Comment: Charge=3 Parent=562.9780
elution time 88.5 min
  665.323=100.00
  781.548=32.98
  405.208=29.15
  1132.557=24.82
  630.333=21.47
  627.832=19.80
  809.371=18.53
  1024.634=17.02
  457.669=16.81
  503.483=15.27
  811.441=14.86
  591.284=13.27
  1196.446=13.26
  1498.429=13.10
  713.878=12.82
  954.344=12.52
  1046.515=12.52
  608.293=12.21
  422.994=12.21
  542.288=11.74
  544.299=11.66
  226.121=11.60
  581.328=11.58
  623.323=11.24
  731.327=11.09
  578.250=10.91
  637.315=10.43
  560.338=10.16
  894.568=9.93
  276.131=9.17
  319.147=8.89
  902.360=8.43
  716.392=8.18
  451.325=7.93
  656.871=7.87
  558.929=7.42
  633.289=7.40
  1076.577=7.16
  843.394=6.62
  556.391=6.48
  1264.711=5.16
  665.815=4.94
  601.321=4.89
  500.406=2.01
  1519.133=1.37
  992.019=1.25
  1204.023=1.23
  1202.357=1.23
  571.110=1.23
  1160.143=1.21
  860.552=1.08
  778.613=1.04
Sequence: SKLLPELLQPYTER (confidence 0.90)
Modified residues: none
Elemental formula: C77H127N19O23
Monoisotopic mass: 1685.9352 Da
Mass error: -13.6 ppm
Share of listed intensity explained: 29%
Species: Homo sapiens
Neutral mass: 1685.912 Da
What each peak is:
  276.131 y4-NH3(2+)
  405.208 y3
  560.338 b10(2+)
  581.328 int(PELLQ)
  623.323 y10(2+)
  665.323 y5
  894.568 b8
  1264.711 b11-H2O

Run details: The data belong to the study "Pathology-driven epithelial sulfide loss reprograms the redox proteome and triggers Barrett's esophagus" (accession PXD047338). In terms of species, the sample is from Homo sapiens. Recorded for this sample: material: esophageal biopsy. Proteins were cut into peptides with trypsin. Acquisition was done on timsTOF Pro 2.